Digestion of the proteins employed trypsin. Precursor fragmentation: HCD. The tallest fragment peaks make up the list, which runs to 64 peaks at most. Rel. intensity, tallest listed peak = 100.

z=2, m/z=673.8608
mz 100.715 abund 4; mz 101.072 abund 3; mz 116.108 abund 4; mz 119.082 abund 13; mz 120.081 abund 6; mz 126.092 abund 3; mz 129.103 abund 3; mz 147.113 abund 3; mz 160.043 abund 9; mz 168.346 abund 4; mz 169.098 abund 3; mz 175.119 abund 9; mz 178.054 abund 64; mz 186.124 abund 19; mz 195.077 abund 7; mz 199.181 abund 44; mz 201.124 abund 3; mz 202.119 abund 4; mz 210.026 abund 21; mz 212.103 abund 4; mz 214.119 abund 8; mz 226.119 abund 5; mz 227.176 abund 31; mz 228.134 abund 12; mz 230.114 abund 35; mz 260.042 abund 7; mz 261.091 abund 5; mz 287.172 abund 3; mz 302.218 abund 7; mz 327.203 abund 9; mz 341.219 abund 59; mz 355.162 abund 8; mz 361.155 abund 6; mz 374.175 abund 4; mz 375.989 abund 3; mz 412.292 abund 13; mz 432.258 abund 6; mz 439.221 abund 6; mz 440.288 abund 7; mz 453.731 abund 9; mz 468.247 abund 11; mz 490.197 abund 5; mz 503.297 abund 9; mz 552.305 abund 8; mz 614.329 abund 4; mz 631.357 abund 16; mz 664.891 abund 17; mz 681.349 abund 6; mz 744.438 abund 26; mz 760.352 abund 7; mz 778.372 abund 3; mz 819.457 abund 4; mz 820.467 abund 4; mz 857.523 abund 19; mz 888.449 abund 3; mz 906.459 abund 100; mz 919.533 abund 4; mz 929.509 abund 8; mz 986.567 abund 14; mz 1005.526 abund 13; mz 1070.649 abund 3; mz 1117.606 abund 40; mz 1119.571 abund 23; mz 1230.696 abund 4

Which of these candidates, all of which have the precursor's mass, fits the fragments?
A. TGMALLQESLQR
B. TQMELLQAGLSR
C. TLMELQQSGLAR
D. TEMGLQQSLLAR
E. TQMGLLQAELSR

Candidate B.

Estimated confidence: high, 99%
Peak assignments: y1 = 175.119; y4 = 432.258; y5 = 503.297; y6 = 631.357; y7 = 744.438; y8 = 857.523; y9 = 986.567; y10 = 1117.606; b2 = 230.114; b3 = 361.155; b4 = 490.197; y6-NH3 = 614.329; b2-H2O = 212.103; a2 = 202.119; int(MEL) = 374.175; Imm-Q = 101.072